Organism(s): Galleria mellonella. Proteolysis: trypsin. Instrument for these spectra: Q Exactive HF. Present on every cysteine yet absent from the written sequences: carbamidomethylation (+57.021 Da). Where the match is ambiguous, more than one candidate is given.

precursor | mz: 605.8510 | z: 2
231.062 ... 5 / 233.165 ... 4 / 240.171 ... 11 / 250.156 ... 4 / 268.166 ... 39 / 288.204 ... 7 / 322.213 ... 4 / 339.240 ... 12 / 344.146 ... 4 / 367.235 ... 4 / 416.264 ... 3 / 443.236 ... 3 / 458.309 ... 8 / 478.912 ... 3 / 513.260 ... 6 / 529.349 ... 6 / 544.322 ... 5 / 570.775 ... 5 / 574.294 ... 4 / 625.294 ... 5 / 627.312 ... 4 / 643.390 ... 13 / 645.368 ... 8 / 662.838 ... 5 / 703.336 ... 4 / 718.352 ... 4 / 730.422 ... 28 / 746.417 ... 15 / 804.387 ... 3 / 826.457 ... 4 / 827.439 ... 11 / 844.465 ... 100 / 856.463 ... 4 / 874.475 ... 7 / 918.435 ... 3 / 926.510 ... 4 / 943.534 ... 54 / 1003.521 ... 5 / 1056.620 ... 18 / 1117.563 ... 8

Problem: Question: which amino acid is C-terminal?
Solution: Residue: arginine (R).

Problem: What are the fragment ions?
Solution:
- 288.204: y2 +IR
- 458.309: y4 +GL
- 529.349: y5 +A
- 643.390: y6 +N
- 730.422: y7 +S
- 844.465: y8 +N
- 943.534: y9 +V
- 1056.620: y10 +L
- 268.166: b3 +GPL
- 367.235: b4 +V
- 826.457: y8-18
- 827.439: y8-17
- 926.510: y9-17
- 250.156: b3-18
- 240.171: a3
- 339.240: a4

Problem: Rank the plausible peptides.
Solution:
1. GPLVNSNAGLIR (prob. 99%)

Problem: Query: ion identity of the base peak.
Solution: m/z: 844.465 | Ion: y8 | Description: the last 8 residues (NSNAGLIR), charge 1+